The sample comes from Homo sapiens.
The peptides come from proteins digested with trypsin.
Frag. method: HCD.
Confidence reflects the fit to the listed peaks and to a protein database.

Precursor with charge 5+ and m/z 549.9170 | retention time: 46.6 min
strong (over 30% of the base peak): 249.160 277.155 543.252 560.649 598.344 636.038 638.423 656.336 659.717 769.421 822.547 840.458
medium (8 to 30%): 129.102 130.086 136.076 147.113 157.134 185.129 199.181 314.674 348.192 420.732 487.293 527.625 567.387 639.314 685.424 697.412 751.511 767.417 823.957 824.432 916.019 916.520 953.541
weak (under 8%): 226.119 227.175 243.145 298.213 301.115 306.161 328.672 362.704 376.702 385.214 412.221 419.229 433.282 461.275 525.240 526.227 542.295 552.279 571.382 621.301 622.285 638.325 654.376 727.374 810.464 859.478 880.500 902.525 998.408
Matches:
* NKGQDLLALIVAQHRDRSNVLSGIK - 90%
Formula: C118H205N39O36; Monoisotopic mass: 2744.5409 Da; Precursor mass error: +2.8 ppm; Matched intensity: 65%; Bonds covered: 10 of 24; Residues whose order the peaks leave open: N1-K2, G3-D5, A12-D16, R17-I24
Annotation: {"147.11": "y1", "487.29": "y9^2+", "527.63": "y14^3+", "560.65": "y15^3+", "598.34": "y16^3+", "636.04": "y17^3+", "659.72": "y18^3+", "697.41": "y19^3+", "243.15": "b2", "543.25": "b5", "656.34": "b6", "328.67": "b6^2+", "769.42": "b7", "385.21": "b7^2+", "840.46": "b8", "420.73": "b8^2+", "953.54": "b9", "129.10": "y1-18", "130.09": "y1-17", "226.12": "b2-17", "525.24": "b5-18", "526.23": "b5-17", "638.33": "b6-18", "639.31": "b6-17", "376.70": "b7-17^2+", "412.22": "b8-17^2+", "157.13": "internal LA-28", "185.13": "internal LA", "199.18": "internal LL-28", "227.18": "internal LL", "298.21": "internal LLA", "301.12": "internal GQD"}